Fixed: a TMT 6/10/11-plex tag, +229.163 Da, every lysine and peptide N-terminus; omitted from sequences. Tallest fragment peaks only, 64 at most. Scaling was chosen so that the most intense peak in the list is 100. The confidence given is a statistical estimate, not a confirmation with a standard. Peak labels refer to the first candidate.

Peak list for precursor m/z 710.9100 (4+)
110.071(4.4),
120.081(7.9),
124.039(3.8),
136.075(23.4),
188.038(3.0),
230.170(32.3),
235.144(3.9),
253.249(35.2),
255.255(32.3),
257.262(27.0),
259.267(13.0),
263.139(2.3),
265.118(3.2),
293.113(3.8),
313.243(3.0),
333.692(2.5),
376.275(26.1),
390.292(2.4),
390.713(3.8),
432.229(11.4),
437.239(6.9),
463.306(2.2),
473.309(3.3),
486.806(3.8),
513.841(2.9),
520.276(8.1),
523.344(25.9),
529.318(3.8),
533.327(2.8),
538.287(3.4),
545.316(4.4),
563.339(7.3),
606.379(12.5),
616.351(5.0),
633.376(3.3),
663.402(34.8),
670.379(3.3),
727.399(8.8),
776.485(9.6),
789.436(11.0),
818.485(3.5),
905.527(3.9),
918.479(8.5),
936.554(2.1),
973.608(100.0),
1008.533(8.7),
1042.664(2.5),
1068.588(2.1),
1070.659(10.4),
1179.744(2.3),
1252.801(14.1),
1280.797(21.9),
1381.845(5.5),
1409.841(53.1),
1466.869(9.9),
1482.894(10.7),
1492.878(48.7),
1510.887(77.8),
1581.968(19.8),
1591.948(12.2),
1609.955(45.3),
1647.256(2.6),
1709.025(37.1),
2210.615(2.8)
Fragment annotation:
ion	m/z
y(1)	376.275
y(2)	523.344
y(3)	670.379
y(4)	727.399
b(2)	432.229
b(3)	545.316
b(4)	616.351
b(5)	973.608
b(6)	1070.659
b(8)	1280.797
b(9)	1409.841
b(10)	1510.887
b(11)	1609.955
b(12)	1709.025
b(13)++	936.554
y(3)-CH4SO	606.379
y(4)-CH4SO	663.402
y(5)-CH4SO	776.485
y(6)-CH4SO	905.527
y(7)-CH4SO	1068.588
b(10)-H2O	1492.878
b(11)-H2O	1591.948
a(6)	1042.664
a(8)	1252.801
a(9)	1381.845
a(10)	1482.894
a(11)	1581.968
internal VY-CO	235.144
internal VY	263.139
internal YE-CO	265.118
internal YE	293.113
internal PPLE	437.239
internal PPLET	538.287
imm. F	120.081
imm. Y	136.075
cleaved tag	230.170
ID: SDLAKPPLETVVYEIGM(ox)FK
Probability correct: 0.99
Elemental formula: C123[13C]12H217N24[15N]3O36S
Calculated mass: 2839.6014 Da
Precursor mass error: +3.3 ppm
Backbone bonds with an ion: 15 of 18
Order not shown by the fragments: S1-D2, P7-L8, E14-I15

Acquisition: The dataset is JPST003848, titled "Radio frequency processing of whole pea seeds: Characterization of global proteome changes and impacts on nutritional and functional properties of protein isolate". Species of origin: Lathyrus oleraceus subsp. oleraceus. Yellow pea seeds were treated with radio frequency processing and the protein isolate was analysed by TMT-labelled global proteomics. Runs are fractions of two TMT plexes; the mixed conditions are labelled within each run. Sample details: material: seed protein isolate. Proteins were digested with trypsin. Spectra were acquired on Q Exactive.